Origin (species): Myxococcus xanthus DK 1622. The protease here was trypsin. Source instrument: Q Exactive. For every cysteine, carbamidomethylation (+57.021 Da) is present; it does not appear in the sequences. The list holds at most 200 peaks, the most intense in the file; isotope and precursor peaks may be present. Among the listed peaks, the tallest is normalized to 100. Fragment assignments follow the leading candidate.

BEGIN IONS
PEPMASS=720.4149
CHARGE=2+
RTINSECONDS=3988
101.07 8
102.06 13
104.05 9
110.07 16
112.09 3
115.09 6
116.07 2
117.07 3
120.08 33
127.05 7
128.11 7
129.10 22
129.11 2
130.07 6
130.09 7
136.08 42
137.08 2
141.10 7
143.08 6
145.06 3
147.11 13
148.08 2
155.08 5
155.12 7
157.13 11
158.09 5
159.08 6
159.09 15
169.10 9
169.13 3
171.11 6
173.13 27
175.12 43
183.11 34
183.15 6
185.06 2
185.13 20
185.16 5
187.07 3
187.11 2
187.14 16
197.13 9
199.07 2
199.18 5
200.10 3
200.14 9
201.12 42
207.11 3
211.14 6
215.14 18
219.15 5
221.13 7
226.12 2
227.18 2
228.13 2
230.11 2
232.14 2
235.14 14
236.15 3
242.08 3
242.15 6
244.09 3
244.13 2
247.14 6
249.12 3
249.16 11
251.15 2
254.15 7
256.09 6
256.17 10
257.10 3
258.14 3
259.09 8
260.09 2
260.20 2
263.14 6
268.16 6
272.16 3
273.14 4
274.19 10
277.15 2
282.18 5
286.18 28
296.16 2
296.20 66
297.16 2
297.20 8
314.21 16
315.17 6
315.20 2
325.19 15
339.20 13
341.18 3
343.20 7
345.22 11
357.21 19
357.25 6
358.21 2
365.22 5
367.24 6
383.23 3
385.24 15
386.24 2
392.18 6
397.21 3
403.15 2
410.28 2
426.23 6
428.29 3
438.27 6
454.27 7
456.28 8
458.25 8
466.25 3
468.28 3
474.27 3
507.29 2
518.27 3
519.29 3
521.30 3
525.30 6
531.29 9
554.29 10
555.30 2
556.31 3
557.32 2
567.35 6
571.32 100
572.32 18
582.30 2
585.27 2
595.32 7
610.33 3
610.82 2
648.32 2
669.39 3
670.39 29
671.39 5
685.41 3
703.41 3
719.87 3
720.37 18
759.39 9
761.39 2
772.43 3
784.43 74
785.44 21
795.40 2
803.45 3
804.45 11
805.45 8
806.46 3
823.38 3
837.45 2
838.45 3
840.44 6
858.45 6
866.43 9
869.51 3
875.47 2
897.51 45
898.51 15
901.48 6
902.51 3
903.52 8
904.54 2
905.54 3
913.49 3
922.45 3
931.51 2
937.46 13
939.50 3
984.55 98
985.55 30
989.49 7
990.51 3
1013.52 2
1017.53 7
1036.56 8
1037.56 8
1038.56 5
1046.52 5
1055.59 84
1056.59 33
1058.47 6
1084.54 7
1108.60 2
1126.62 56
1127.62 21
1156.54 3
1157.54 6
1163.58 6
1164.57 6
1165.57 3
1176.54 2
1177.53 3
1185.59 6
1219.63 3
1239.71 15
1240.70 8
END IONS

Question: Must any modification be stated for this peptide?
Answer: No, nothing to report.

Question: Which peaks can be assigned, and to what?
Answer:
571.32: y5
984.55: y9
1055.59: y10
784.43: y7
296.20: b3-H2O
1126.62: y11
897.51: y8
175.12: y1
201.12: b2
183.11: b2-H2O
1056.59: y10 M+1
985.55: y9 M+1
670.39: y6
286.18: int(TLA)
173.13: a2
1127.62: y11 M+1
785.44: y7 M+1
185.13: int(LA)
215.14: int(TL)
572.32: y5 M+1
187.14: int(TL-CO)
314.21: b3
1239.71: y12
385.24: b4
898.51: y8 M+1
102.06: immonium E
157.13: int(LA-CO)
345.22: y3
274.19: y2
554.29: y5-NH3
197.13: int(VP)
200.14: int(LN-CO)
297.20: b3-H2O M+1
456.28: b5
254.15: int(ASL-H2O)
343.20: int(LAAS)
438.27: b5-H2O
357.25: a4
525.30: b6-H2O
171.11: int(AV)
315.17: int(SLN)
367.24: b4-H2O
159.08: int(AS)
268.16: int(TLA-H2O)
671.39: y6 M+1
158.09: y1-NH3
169.13: int(VP-CO)
428.29: a5
272.16: int(ASL)
397.21: int(VPEA)
869.51: b9
474.27: y4
112.09: immonium R-NH3
519.29: y10-H2O^2
228.13: int(LN)
297.16: int(SLN-H2O)
230.11: int(AAS)
1108.60: y11-H2O
386.24: b4 M+1
129.11: immonium R

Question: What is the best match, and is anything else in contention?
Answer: VTLAASLNVPEAVR
Chance of being right: 99%
Could also be: nothing close
Probably co-isolated: AALTFAGVDGVTYR (2+, m/z 720.88): b2 143.08, b3 256.17, b4 357.21, y5 595.32, y8 866.43, y10 1084.54, y11 1185.59